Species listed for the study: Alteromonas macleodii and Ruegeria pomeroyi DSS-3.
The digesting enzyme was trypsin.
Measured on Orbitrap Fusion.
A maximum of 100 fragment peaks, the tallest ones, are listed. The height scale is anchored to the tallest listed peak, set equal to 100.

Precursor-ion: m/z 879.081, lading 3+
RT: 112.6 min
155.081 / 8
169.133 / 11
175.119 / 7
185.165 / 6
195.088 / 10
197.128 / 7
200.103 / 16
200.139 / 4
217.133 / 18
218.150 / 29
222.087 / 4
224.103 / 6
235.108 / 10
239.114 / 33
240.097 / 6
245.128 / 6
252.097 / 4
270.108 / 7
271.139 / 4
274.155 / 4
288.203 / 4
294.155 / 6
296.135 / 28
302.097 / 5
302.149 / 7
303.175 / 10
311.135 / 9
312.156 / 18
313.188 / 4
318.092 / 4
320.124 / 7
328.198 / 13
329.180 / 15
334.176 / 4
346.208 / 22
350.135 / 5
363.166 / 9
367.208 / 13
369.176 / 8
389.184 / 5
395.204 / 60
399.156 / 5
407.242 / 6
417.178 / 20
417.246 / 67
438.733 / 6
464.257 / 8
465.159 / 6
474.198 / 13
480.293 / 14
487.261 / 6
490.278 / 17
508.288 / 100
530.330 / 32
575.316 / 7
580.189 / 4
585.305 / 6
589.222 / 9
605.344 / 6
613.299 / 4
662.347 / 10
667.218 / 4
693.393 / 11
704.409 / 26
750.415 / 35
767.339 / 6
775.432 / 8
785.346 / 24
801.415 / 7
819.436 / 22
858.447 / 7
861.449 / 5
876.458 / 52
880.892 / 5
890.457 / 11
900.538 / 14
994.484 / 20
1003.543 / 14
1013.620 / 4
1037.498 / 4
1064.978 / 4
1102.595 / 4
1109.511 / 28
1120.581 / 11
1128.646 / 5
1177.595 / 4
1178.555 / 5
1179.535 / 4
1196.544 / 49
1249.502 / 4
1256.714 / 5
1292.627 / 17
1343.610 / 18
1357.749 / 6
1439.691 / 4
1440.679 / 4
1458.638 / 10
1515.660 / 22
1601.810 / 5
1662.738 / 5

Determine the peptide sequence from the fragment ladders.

The uncharged mass of the precursor at m/z 879.081 (3+) is 2634.221 Da.

y series, read from the C-terminus, starting from water plus a proton (19.018):
y2 218.150: +199.132 = tentatively A + K, order unknown
y3 346.208: +128.058 = Q
y4 417.246: +71.038 = A
y5 530.330: +113.084 = L/I
y6 693.393: +163.063 = Y
y7 750.415: +57.022 = G
y9 994.484: +244.069 = tentatively D + E, or M(+15.99) + P, order unknown
y10 1109.511: +115.027 = D
y11 1196.544: +87.033 = S
y12 1343.610: +147.066 = F
y13 1458.638: +115.028 = D
y14 1515.660: +57.022 = G
y15 1662.738: +147.078 = F
MH+ - last y ion: 972.49 = an unassigned stretch

b ladder, read from the N-terminal end, beginning with a proton (1.007):
b2 239.114: +238.107 = tentatively H + T, order unknown
b3 296.135: +57.021 = G
b4 395.204: +99.069 = V
b5 508.288: +113.084 = L/I
b6 605.344: +97.056 = P
b7 704.409: +99.065 = V
b8 819.436: +115.027 = D
b9 876.458: +57.022 = G
b11 1120.581: +244.123 = tentatively F + P, or L/I + M, order unknown
b12 1177.595: +57.014 = G
b13 1292.627: +115.032 = D
b14 1439.691: +147.064 = F

Across the two ladders, b 876.458 to the complement of y 1662.738: 97.04 = P

These singly charged ions give only part of the sequence: [238.107 Da]GVLPVDGPFGDFSD[244.069 Da]GYLAQ[199.132 Da]. Each L may be isoleucine.

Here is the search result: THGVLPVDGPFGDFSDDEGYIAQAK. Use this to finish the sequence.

TH weighs 238.107, for the gap of 238.107.
DE weighs 244.070, for the gap of 244.069.
AK weighs 199.132, for the gap of 199.132.
The peptide's calculated mass is 2634.224 Da.

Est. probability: 99%
Identified fragments:
mz,ion
218.150,y2
346.208,y3
417.246,y4
530.330,y5
693.393,y6
750.415,y7
994.484,y9
1109.511,y10
1196.544,y11
1343.610,y12
1458.638,y13
1515.660,y14
1662.738,y15
239.114,b2
296.135,b3
395.204,b4
508.288,b5
605.344,b6
303.175,b6++
704.409,b7
819.436,b8
876.458,b9
438.733,b9++
487.261,b10++
1120.581,b11
1177.595,b12
1292.627,b13
1439.691,b14
200.139,y2-H2O
328.198,y3-H2O
329.180,y3-NH3
861.449,y8-H2O
490.278,b5-H2O
858.447,b9-H2O
367.208,a4
480.293,a5
155.081,int. GP
169.133,int. PV-CO
195.088,int. HG
197.128,int. PV
200.103,int. AQ
217.133,int. PF-CO
235.108,int. FS
245.128,int. PF
270.108,int. DGP
271.139,int. AQA
294.155,int. HGV
302.097,int. DEG
302.149,int. GPF
312.156,int. PVD
313.188,int. IAQ
318.092,int. SDD
320.124,int. FGD
334.176,int. GYI
350.135,int. DFS
369.176,int. PVDG
407.242,int. HGVL
417.178,int. DGPF
465.159,int. DFSD
613.299,int. PVDGPF